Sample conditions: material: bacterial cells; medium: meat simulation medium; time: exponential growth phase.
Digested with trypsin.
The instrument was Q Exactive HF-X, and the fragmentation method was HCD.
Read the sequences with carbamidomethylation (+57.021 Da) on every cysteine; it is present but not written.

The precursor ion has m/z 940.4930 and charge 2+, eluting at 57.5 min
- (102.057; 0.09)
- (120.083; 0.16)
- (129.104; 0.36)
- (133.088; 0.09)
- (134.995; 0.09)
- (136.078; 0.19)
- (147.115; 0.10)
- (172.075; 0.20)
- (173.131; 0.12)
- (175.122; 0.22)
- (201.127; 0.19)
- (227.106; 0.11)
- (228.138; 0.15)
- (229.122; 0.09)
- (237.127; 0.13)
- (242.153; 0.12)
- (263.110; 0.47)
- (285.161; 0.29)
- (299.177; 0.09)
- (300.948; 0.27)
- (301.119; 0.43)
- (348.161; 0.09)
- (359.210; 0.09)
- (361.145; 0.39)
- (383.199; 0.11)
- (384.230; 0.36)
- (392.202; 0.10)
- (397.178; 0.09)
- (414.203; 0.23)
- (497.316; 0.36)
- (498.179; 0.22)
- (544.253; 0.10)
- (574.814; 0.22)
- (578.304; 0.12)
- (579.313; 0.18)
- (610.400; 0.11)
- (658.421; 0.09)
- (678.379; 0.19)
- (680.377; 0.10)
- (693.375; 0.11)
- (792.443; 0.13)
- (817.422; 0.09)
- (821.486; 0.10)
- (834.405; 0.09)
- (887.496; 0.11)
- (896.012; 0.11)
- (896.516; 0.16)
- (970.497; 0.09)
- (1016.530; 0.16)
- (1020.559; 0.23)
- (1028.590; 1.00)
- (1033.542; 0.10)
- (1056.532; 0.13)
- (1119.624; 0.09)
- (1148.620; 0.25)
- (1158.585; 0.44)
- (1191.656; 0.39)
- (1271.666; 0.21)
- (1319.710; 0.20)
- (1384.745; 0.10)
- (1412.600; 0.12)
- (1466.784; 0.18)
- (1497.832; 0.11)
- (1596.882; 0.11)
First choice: NGELFQYPVSETLNLR
Match confidence: 0.90
Other possibilities: none found
PTMs: none
Elemental formula: C84H130N22O27
Mass error: +12.7 ppm
Share of listed intensity explained: 29%
Cleavages seen: 7 of 15
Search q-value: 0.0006
Neutral mass: 1878.971 Da
Peaks accounted for: Imm-E (102.057), Imm-F (120.083), Imm-Y (136.078), b2 (172.075), y1 (175.122), b3 (301.119), b4-NH3 (397.178), b4 (414.203), b5-NH3 (544.253), y9 (1028.590), y10 (1191.656), y11 (1319.710), y12 (1466.784)